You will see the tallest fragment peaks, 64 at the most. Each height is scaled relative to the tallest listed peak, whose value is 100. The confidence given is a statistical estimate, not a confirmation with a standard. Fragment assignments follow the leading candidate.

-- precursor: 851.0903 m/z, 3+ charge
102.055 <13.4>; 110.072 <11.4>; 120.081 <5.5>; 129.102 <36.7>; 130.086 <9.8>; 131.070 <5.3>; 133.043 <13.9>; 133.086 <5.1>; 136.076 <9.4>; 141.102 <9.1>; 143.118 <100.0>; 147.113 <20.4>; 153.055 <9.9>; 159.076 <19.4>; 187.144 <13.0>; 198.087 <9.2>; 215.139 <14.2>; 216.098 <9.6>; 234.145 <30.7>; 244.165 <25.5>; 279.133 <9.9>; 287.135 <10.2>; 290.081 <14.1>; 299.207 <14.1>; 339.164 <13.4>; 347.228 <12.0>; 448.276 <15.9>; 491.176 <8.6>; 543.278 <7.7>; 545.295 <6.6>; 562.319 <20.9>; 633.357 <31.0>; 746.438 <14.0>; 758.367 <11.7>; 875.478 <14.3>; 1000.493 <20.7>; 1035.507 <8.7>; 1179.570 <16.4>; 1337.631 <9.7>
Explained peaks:
- 102.055: imm(E)
- 129.102: y1-18
- 130.086: y1-17
- 133.043: imm(C(cam))
- 141.102: b2-18^2+
- 143.118: a1
- 147.113: y1
- 159.076: int(GT)
- 187.144: int(LT-28)
- 198.087: int(NT-18)
- 215.139: int(LT)
- 216.098: int(NT)
- 234.145: y2
- 287.135: int(ANT)
- 290.081: int(C(cam)E)
- 299.207: b2
- 347.228: y3
- 448.276: y4
- 543.278: b4
- 545.295: y5-17
- 562.319: y5
- 633.357: y6
- 746.438: y7
- 758.367: b7
- 875.478: y8
- 1000.493: b9
- 1035.507: y9
- 1179.570: y11
- 1337.631: y13
Putative IDs:
#1 (cam)-IKEDGTGIELTGTGSC(cam)EIANTLSK | 0.65
#2 IK(cam)EDGTGIELTGTGSC(cam)EIANTLSK | 0.05
#3 anything else | 0.30
Neutral mass: 2550.249 Da

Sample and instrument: Source species: Rattus norvegicus. The sample: method: nanoLC-MS/MS, data-dependent acquisition, label-free. Digestion of the proteins employed trypsin.